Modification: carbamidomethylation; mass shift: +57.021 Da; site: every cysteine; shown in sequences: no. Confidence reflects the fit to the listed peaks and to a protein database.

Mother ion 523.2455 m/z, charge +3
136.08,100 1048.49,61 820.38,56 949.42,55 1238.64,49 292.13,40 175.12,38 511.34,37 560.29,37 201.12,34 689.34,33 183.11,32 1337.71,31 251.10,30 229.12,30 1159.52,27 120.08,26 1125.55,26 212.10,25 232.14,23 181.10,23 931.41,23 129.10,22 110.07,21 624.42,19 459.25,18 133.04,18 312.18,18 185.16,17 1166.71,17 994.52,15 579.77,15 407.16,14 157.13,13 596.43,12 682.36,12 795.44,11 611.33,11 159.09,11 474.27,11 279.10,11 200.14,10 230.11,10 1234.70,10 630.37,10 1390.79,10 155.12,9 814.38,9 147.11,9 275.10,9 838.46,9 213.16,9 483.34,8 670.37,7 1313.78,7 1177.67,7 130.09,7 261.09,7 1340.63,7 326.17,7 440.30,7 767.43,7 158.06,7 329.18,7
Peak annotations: imm H = 110.07, imm F = 120.08, imm Y = 136.08, y1 = 175.12, a2 = 201.12, b2 = 229.12, internal-DY-CO = 251.10, internal-EM = 261.09, internal-DY = 279.10, internal-YQ = 292.13, y2 = 312.18, internal-DYQ = 407.16, y3 = 459.25, y4 = 560.29, y9-H2O++ = 579.77, y5 = 689.34, y6 = 820.38, y7-H2O = 931.41, y7 = 949.42, y8 = 1048.49, y9-NH3 = 1159.52
Putative peptide: LDYQVEMETFHR
Chance of being right: 0.99
Close rivals: none close
PTMs: none
Elemental formula: C69H102N18O22S
Calculated monoisotopic mass: 1566.7137 Da
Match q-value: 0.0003

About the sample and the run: The sample was taken from Nematostella vectensis. The study compares proteomes, especially toxin abundances, across life stages of the sea anemone Nematostella vectensis. Unfertilized eggs (4 replicates) were re-run separately from other stages to avoid carry-over of abundant adult toxins, and one adult female sample was re-run for comparability with the earlier dataset. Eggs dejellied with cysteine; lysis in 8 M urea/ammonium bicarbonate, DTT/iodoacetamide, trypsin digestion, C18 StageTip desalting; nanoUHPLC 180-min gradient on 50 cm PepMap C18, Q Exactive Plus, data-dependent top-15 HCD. The digestion used trypsin. Charge deconvolution was applied to those fragments whose charge was readable.